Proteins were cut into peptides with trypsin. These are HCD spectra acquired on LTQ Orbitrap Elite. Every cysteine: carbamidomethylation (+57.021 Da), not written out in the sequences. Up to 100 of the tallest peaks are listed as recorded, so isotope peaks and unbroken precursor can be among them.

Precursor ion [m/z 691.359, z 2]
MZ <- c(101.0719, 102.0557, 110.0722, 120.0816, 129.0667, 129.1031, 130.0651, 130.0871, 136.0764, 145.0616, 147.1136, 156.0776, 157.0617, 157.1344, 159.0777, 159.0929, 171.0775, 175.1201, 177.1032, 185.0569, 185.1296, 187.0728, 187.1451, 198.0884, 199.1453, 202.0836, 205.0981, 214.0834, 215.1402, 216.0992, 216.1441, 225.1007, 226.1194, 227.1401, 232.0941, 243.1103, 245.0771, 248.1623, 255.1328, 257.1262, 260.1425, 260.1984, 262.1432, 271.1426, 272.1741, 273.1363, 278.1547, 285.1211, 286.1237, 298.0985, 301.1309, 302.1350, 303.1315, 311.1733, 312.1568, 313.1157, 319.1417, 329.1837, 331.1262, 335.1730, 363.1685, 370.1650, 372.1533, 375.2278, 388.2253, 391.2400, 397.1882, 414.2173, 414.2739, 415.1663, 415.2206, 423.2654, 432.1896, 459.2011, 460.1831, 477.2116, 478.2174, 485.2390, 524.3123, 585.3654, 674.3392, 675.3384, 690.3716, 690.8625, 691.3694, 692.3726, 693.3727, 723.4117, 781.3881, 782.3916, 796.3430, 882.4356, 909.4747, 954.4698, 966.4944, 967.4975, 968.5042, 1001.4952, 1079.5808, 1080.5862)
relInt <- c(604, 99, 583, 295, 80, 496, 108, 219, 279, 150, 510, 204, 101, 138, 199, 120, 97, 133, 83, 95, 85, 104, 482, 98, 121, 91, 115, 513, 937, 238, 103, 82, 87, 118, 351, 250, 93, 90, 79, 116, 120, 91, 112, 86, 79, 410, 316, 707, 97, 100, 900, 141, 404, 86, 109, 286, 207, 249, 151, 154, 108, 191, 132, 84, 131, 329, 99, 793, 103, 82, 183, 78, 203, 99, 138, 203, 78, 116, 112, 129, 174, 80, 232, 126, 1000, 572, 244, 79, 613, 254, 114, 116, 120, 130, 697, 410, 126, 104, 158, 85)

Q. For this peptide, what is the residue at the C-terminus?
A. Lysine, symbol K.

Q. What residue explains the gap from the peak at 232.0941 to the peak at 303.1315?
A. The gap amounts to 71.0374; the matching residue is alanine (A) at residue mass 71.0371.

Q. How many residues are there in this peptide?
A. 14 amino acid residues.

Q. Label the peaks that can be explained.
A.
147.1136 → y1
260.1984 → y2
423.2654 → y3
524.3123 → y4
723.4117 → y6
909.4747 → y8
966.4944 → y9
1079.5808 → y10
145.0616 → b2
232.0941 → b3
303.1315 → b4
129.1031 → y1-18
130.0871 → y1-17
214.0834 → b3-18
285.1211 → b4-18
198.0884 → internal GSA-18
216.0992 → internal GSA
329.1837 → internal GSAI
101.0719 → Q immonium
102.0557 → E immonium
136.0764 → Y immonium
286.1237 → b4-18 13C
967.4975 → y9 13C
968.5042 → y9 13C2
1080.5862 → y10 13C

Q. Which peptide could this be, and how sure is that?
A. SGSAIGGEAQTYIK
ID confidence: fairly confident

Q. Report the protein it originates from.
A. GTP:AMP phosphotransferase, mitochondrial (ADK2, A0A1D8PQH7), residues 45 to 58.

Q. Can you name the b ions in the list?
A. b2, b3 and b4.

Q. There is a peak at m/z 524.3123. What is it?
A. That's y4 at m/z 524.3123, in other words the last 4 residues (TYIK), charge 1+.